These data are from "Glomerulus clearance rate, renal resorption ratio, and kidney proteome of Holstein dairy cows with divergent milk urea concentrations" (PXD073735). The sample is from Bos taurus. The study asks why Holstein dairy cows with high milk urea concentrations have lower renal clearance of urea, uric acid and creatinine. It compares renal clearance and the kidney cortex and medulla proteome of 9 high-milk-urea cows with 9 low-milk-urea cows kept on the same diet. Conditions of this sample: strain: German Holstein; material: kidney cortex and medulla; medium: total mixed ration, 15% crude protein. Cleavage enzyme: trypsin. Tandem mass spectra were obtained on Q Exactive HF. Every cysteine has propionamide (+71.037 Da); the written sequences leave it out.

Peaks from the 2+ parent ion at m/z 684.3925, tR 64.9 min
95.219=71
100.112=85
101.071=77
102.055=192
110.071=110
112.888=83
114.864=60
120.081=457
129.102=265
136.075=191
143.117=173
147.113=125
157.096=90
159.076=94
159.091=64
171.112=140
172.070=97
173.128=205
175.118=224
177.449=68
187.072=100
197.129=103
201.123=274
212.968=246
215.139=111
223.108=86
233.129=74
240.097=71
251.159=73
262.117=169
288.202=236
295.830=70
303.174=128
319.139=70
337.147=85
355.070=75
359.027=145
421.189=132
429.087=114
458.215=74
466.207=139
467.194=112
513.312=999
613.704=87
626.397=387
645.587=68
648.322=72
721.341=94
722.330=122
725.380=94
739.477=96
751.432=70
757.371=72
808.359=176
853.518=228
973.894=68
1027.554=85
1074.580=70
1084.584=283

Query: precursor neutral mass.
The calculation (m/z − 1.00728) × 2 returns 1366.770 Da.

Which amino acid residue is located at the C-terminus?
R (arginine).

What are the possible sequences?
- GLLGCNIIPLQR (confident, 99%)

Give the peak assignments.
101.071: Q immonium, 143.117: a(2)+, 171.112: b(2)+, 175.118: y(1)+, 303.174: y(2)+, 513.312: y(4)+, 626.397: y(5)+, 739.477: y(6)+, 853.518: y(7)+, 1027.554: y(8)+, 1084.584: y(9)+